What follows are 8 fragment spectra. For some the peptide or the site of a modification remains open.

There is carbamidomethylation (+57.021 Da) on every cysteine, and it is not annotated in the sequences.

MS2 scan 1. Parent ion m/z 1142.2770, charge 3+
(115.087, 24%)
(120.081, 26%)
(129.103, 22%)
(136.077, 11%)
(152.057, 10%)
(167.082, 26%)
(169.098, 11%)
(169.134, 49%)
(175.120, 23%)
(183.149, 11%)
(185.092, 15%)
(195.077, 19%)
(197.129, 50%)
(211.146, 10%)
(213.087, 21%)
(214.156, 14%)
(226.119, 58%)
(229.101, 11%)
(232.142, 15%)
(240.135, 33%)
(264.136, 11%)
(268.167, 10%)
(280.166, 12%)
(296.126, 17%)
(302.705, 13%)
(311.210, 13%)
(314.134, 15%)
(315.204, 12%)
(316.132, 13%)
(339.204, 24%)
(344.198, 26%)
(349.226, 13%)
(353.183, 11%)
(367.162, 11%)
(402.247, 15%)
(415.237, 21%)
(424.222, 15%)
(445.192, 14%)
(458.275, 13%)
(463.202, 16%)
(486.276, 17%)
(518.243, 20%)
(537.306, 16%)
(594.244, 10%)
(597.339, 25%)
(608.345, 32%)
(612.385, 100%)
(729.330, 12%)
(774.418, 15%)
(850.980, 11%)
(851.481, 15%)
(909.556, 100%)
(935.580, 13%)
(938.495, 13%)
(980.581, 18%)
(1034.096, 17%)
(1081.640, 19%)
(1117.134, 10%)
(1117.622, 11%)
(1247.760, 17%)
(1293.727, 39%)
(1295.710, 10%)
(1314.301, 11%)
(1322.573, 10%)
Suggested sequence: AAPVFPPSAALAPS[Phospho]PPQQNLAAPSKPLKPANPAK isolated at M+1
Confidence: favoured
Could also be: none
Explained peaks: 315.20: y3; 597.34: y6; 935.58: y9; 1247.76: y12; 1034.10: y20++; 240.14: b3; 339.20: b4; 486.28: b5; 129.10: y1-H2O; 1117.13: y22-H3PO4++; 115.09: a2; 311.21: a4; 120.08: Imm-F

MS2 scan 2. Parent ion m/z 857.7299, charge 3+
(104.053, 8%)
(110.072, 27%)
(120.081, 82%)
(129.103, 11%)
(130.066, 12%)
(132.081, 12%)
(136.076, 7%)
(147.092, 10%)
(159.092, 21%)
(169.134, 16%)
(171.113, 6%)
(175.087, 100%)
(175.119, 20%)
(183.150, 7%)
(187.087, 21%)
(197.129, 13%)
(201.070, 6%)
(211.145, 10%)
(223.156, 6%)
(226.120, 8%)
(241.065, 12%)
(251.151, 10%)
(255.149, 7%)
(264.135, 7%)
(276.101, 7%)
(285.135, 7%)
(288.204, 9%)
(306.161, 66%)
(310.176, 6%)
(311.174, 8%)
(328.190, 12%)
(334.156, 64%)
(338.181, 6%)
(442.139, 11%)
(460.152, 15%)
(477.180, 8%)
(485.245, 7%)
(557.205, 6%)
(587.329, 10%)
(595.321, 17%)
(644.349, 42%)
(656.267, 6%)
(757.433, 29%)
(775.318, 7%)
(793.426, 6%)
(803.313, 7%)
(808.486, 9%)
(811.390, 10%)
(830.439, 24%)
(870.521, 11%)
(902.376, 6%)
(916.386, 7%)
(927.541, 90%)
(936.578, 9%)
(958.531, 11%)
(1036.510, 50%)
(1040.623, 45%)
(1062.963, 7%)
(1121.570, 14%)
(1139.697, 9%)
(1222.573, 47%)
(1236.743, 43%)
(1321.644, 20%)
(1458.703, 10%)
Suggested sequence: FWLGTMNDFHVGEPQSEGSLYR isolated at M+1
Confidence: favoured
Could also be: FWLGTMN[Deamidated]DFHVGEPQSEGSLYR - outside chance
Explained peaks, assuming the first: 175.12: y1; 338.18: y2; 595.32: y5; 811.39: y7; 1036.51: y9; 1222.57: y11; 1321.64: y12; 1458.70: y13; 334.16: b2; 306.16: a2; 104.05: Imm-M; 110.07: Imm-H; 120.08: Imm-F; 136.08: Imm-Y; 159.09: Imm-W

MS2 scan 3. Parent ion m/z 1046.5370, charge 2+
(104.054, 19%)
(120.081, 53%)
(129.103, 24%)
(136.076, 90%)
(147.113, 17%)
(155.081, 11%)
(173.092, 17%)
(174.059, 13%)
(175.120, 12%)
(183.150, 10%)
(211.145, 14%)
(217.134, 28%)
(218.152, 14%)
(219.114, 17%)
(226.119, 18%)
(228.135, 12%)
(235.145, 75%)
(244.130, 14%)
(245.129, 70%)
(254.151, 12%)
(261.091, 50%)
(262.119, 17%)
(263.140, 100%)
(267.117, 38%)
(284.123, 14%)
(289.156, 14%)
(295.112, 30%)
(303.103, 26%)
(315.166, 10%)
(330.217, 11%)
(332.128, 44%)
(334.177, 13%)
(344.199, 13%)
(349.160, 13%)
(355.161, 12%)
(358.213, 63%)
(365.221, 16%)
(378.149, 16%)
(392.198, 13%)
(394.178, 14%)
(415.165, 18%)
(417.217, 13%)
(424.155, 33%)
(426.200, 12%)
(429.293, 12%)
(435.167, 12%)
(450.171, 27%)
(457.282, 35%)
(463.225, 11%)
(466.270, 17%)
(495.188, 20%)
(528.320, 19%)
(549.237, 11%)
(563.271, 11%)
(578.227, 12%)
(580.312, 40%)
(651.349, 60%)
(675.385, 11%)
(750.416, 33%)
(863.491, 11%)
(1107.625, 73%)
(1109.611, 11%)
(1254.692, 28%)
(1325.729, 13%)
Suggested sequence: VYMEATAAFPFIVANTFAK isolated at M+1
Confidence: secure
Could also be: none
Monoisotopic mass: 2090.0547 Da; Explained intensity: 73%; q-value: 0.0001; Stretches of unproven order: V1-Y2, E4-A7, P10-I12
Explained peaks: 147.11: y1; 218.15: y2; 365.22: y3; 466.27: y4; 580.31: y5; 651.35: y6; 750.42: y7; 1107.63: y10; 1254.69: y11; 1325.73: y12; 263.14: b2; 394.18: b3; 129.10: y1-H2O; 245.13: b2-H2O; 235.15: a2; 155.08: internal AT-H2O; 173.09: internal AT; 219.11: internal AF; 226.12: internal ATA-H2O; 244.13: internal ATA; 261.09: internal ME; 267.12: internal YM-CO; 295.11: internal YM; 315.17: internal ATAA; 332.13: internal MEA; 358.21: internal PFI; 392.20: internal FPF; 424.16: internal YME; 457.28: internal PFIV; 528.32: internal PFIVA; 104.05: Imm-M; 120.08: Imm-F; 136.08: Imm-Y

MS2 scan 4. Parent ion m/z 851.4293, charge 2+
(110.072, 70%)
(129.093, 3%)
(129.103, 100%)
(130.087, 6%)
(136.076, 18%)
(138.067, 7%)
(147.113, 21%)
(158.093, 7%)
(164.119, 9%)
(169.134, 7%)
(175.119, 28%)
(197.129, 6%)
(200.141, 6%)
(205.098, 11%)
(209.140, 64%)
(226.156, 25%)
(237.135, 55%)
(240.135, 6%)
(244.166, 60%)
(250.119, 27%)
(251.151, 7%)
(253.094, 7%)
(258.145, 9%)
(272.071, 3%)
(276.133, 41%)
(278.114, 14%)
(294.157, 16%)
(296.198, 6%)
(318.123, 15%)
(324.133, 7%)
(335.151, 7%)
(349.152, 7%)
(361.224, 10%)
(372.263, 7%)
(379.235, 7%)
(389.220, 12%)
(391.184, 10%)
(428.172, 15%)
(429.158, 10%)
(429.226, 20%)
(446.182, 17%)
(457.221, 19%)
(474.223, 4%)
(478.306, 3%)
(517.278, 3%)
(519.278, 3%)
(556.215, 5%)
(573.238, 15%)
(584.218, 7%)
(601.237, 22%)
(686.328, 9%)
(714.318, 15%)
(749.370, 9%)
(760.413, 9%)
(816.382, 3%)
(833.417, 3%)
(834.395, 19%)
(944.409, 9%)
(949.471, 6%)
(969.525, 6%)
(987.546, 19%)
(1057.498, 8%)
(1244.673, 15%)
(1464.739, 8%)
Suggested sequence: NYADHITELNSAKPK isolated at M+1
Confidence: secure
Could also be: none
Monoisotopic mass: 1699.8529 Da; Explained intensity: 46%; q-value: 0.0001; Stretches of unproven order: N1-Y2, D4-H5, T7-E8, N10-A12
Explained peaks: 147.11: y1; 244.17: y2; 372.26: y3; 379.24: y7++; 987.55: y9; 278.11: b2; 349.15: b3; 601.24: b5; 714.32: b6; 944.41: b8; 1057.50: b9; 129.10: y1-H2O; 130.09: y1-NH3; 226.16: y2-H2O; 969.53: y9-H2O; 584.22: b5-NH3; 250.12: a2; 686.33: a6; 324.13: internal ADH; 110.07: Imm-H; 136.08: Imm-Y

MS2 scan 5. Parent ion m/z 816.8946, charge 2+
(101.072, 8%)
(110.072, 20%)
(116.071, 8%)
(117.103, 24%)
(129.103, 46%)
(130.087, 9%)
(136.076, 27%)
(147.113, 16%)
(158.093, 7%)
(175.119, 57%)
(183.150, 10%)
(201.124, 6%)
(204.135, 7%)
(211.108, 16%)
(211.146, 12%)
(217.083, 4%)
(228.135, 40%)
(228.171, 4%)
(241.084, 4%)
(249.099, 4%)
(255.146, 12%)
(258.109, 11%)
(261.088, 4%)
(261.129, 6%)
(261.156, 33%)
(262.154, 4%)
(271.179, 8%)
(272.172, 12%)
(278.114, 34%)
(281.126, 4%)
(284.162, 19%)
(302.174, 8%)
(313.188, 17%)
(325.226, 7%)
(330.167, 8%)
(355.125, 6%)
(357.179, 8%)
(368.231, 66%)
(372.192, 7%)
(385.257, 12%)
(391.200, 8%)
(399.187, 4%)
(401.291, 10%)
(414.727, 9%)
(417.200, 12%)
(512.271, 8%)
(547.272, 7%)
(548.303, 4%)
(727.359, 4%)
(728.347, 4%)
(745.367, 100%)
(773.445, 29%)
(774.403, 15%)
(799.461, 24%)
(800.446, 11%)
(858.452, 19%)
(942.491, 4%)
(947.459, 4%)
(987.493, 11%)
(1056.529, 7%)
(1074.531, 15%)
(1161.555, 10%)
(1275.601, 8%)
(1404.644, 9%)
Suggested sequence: VQENSSEIPTGSMPR isolated at M+1
Confidence: secure
Could also be: none
Monoisotopic mass: 1630.7621 Da; Explained intensity: 39%; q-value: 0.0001; Stretches of unproven order: V1-Q2, P9-T10, G11-M13
Explained peaks: 175.12: y1; 272.17: y2; 547.27: y5; 745.37: y7; 858.45: y8; 987.49: y9; 1074.53: y10; 1161.56: y11; 1275.60: y12; 1404.64: y13; 228.14: b2; 357.18: b3; 158.09: y1-NH3; 255.15: y2-NH3; 727.36: y7-H2O; 728.35: y7-NH3; 211.11: b2-NH3; 330.17: internal SEI; 417.20: internal SSEI; 101.07: Imm-Q

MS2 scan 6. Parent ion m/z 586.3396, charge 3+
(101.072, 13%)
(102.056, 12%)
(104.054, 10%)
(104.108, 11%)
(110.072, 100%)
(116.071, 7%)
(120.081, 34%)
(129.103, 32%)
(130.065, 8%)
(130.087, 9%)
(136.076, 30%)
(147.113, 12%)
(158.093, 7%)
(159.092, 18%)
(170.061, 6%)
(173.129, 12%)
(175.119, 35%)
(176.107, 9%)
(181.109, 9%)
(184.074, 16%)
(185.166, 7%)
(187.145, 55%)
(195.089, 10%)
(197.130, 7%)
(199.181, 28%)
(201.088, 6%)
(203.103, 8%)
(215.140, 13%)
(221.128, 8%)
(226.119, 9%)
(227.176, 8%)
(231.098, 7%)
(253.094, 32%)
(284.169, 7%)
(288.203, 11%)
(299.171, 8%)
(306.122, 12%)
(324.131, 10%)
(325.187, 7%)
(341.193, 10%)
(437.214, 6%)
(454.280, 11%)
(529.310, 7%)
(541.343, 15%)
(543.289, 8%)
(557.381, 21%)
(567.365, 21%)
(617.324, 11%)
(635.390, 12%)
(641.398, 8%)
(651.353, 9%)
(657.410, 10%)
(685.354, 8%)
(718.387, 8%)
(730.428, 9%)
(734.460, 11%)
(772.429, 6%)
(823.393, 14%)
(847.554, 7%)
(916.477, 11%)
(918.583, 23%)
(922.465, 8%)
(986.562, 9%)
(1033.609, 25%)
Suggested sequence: LITEAELTLDKGLPSR isolated at M+1
Confidence: favoured
Could also be: none
Explained peaks: 175.12: y1; 529.31: y5; 657.41: y6; 772.43: y7; 986.56: y9; 227.18: b2; 158.09: y1-NH3; 341.19: y3-H2O; 454.28: y4-H2O; 199.18: a2; 102.06: Imm-E

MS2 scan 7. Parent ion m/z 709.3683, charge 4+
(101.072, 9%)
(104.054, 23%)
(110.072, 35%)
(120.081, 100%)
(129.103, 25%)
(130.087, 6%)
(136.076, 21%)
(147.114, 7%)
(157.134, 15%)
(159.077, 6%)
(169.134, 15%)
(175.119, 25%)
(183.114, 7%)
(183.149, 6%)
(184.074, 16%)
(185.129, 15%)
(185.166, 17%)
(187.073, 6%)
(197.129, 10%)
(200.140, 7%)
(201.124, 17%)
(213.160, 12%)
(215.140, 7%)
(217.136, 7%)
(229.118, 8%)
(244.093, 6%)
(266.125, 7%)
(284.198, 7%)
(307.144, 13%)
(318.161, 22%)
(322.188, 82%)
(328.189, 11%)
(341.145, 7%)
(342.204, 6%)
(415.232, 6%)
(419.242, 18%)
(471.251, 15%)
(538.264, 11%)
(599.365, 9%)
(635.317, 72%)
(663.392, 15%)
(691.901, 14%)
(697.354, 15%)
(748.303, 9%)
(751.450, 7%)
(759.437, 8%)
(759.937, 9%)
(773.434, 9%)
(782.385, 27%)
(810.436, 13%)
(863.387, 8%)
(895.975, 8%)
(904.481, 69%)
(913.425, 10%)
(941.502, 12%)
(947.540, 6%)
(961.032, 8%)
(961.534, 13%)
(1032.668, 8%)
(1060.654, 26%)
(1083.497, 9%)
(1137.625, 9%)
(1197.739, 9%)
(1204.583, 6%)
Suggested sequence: RPVPVTTPLVHQGYFDIMFPTDFR isolated at M+1
Confidence: secure
Could also be: none
Monoisotopic mass: 2832.4421 Da; Explained intensity: 68%; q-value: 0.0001; Stretches of unproven order: R1-T7, P8-V10, F15-D16, T21-D22
Explained peaks: 175.12: y1; 322.19: y2; 538.26: y4; 635.32: y5; 318.16: y5++; 782.39: y6; 913.43: y7; 751.45: b7; 1060.65: b10; 599.37: b11++; 663.39: b12++; 691.90: b13++; 773.43: b14++; 904.48: b16++; 961.03: b17++; 895.98: b16-NH3++; 169.13: internal PV-CO; 183.11: internal VT-H2O; 185.17: internal LV-CO; 197.13: internal PV; 201.12: internal VT; 213.16: internal LV; 229.12: internal DI; 266.13: internal HQ; 101.07: Imm-Q; 104.05: Imm-M; 110.07: Imm-H; 120.08: Imm-F; 136.08: Imm-Y; 961.53: b17++ isotope

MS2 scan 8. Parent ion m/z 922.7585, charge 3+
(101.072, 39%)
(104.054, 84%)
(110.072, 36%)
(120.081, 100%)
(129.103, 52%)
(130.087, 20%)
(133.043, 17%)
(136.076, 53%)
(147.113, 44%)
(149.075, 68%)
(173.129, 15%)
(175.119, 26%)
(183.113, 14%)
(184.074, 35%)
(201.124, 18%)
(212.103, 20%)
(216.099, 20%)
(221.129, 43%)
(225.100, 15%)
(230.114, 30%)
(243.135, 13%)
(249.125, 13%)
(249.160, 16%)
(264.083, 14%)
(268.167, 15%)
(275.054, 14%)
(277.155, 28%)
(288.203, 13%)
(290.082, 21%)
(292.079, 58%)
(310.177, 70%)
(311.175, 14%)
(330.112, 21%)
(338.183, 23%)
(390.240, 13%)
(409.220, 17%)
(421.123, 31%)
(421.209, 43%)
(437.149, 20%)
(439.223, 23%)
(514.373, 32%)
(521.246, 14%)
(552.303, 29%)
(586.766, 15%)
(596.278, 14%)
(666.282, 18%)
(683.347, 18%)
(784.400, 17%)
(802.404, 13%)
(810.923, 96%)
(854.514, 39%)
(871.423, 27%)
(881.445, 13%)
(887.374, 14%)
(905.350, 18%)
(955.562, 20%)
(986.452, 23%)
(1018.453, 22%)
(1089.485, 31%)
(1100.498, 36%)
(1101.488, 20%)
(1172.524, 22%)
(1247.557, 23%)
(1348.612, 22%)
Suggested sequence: MCEFLSHLATQVTFNDSTMIEYK isolated at M+1
Confidence: probable
Could also be: none
Monoisotopic mass: 2764.2547 Da; Explained intensity: 67%; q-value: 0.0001; Stretches of unproven order: M1-C2, F4-L8, T10-V12
Explained peaks: 147.11: y1; 310.18: y2; 439.22: y3; 552.30: y4; 683.35: y5; 784.40: y6; 871.42: y7; 986.45: y8; 1100.50: y9; 1247.56: y10; 1348.61: y11; 292.08: b2; 421.12: b3; 1018.45: b8; 1089.49: b9; 129.10: y1-H2O; 130.09: y1-NH3; 421.21: y3-H2O; 1172.52: b10-H2O; 586.77: b10-H2O++; 264.08: a2; 173.13: internal LS-CO; 183.11: internal LS-H2O; 201.12: internal LS; 212.10: internal TQ-H2O; 221.13: internal TF-CO; 225.10: internal SH; 230.11: internal TQ; 243.14: internal IE; 249.13: internal TF; 290.08: internal CE; 338.18: internal LSH; 409.22: internal SHLA; 437.15: internal CEF; 101.07: Imm-Q; 104.05: Imm-M; 110.07: Imm-H; 120.08: Imm-F; 133.04: Imm-C(cam); 136.08: Imm-Y

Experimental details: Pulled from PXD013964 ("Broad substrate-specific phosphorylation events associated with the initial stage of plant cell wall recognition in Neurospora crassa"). Sampled organism(s): Neurospora crassa. The study asks how Neurospora crassa changes protein phosphorylation in the first minutes after sensing plant cell wall-related sugars. Sucrose-grown wild-type mycelium was starved briefly, then shifted for 2 min to D-galacturonic acid plus L-rhamnose, D-glucose, D-xylose, cellobiose or glucomannodextrins, or kept for 1 h without carbon, with 4 biological replicates. Global proteome and IMAC-enriched phosphoproteome were measured label-free. Protein cleavage by trypsin. Instrument: Q Exactive.